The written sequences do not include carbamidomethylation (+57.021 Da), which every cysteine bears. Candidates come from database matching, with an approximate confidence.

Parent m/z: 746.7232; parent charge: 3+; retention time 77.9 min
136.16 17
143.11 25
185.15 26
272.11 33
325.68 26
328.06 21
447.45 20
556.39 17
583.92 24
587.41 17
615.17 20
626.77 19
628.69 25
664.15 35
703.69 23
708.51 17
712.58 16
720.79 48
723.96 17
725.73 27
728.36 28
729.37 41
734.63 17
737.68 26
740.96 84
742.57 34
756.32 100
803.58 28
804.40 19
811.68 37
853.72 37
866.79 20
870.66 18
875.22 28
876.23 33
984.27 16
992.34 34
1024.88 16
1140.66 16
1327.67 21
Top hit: AALSEQQAIADTFHEAGLIPR, 99%
Explained intensity: 44%; Backbone bonds with an ion: 10 of 20; Residues whose order the peaks leave open: S4-Q7, T12-H14, E15-G17, P20-R21
Interpreted peaks: 272.11 -> y2; 1140.66 -> y10; 628.69 -> y11^2; 664.15 -> y12^2; 720.79 -> y13^2; 756.32 -> y14^2; 992.34 -> y18^2; 143.11 -> b2; 728.36 -> b7; 742.57 -> b14^2; 870.66 -> b17^2; 984.27 -> b19^2; 740.96 -> p-H2O^3

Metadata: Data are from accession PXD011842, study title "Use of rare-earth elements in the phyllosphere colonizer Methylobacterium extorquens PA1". The sample originates from Methylorubrum extorquens PA1. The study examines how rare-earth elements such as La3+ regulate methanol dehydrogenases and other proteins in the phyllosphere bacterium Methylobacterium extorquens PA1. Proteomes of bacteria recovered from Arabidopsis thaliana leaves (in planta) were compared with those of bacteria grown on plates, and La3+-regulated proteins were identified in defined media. Recorded for this sample: strain: PA1; material: bacterial cells; setting: in planta (Arabidopsis thaliana phyllosphere). Enzymatic digestion was performed using trypsin. Fragmentation was carried out by HCD, with Orbitrap Fusion as the instrument. Fragment m/z values are accurate only to about 0.5.